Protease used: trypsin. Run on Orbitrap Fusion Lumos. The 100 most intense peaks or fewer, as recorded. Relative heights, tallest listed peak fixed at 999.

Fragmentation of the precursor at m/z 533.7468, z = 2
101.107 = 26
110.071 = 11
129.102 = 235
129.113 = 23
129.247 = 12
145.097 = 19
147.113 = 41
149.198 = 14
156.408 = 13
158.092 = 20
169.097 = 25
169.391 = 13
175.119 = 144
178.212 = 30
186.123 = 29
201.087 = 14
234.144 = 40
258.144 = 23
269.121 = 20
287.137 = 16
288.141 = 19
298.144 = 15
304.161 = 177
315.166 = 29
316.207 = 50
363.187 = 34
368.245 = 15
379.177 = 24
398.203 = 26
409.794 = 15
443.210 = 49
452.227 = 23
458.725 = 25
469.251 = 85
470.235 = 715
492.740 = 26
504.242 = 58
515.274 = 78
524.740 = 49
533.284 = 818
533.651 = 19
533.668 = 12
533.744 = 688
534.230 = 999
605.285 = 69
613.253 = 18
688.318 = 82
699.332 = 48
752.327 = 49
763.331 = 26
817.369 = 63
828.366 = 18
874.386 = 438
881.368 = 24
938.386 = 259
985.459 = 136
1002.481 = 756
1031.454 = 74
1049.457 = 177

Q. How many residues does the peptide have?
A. Residue count: 9.

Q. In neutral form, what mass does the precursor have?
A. 1065.479 Da [(m/z − 1.00728) × 2].

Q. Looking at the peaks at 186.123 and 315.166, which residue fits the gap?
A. gap=129.043; residue=glutamate (E); residue mass=129.043

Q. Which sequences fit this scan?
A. {"KGEM(+15.99)TAEER": "near certain, 99%"}

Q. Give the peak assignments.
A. a1 101.107; Imm-R 129.113; y1-NH3 158.092; b2-NH3 169.097; y1 175.119; b2 186.123; y2-NH3 287.137; b3-NH3 298.144; y2 304.161; b3 315.166; b4-CH4SO 398.203; y4 504.242; precursor-H2O²⁺ 524.740; precursor²⁺ 533.744; y5 605.285; b7-CH4SO 699.332; y6 752.327; b7 763.331; y7-CH4SO 817.369; y8-CH4SO 874.386; y7 881.368; y8 938.386

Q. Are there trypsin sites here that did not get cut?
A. 1, on the C-terminal side of K1.

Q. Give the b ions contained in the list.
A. b2, b3 and b7.